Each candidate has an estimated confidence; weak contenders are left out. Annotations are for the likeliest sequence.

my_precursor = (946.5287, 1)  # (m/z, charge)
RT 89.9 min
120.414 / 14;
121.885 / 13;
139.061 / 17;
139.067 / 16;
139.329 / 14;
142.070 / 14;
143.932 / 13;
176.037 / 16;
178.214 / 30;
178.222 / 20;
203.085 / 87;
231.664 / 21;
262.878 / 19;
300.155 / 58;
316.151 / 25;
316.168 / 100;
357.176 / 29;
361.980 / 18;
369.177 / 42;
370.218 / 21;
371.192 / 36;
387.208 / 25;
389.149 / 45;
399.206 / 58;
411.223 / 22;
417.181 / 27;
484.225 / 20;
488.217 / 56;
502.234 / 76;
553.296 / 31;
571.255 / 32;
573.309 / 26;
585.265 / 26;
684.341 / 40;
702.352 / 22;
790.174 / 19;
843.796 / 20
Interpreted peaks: b2+ +MA = 203.09; b3+ +I = 316.17; b4+ +A = 387.21; b5+ +D = 502.23; b7+ +VT = 702.35; b5-H2O+ = 484.23; b7-H2O+ = 684.34; internal-IAD = 300.16; internal-DVT = 316.15; internal-AIAD = 371.19
Likeliest peptide: MAIADVTLL
Probability: 98%
Other candidates: none
Mass error: +1.0 ppm | Explained intensity: 42% | Neutral mass: 945.521 Da | Order not shown by the fragments: M1-A2, V6-T7

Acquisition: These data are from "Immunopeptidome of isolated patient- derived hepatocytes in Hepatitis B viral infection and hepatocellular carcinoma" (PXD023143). Biological source: Homo sapiens. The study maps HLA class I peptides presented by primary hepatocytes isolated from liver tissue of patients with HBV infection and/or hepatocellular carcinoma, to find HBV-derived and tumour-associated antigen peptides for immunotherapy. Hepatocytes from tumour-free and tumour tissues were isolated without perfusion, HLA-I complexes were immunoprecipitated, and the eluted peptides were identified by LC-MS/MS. Recorded for this sample: extract: HLA-I bound peptides (immunoprecipitation). A protease was not used on the sample before the peptides were measured. Measured on Orbitrap Fusion Lumos (HCD).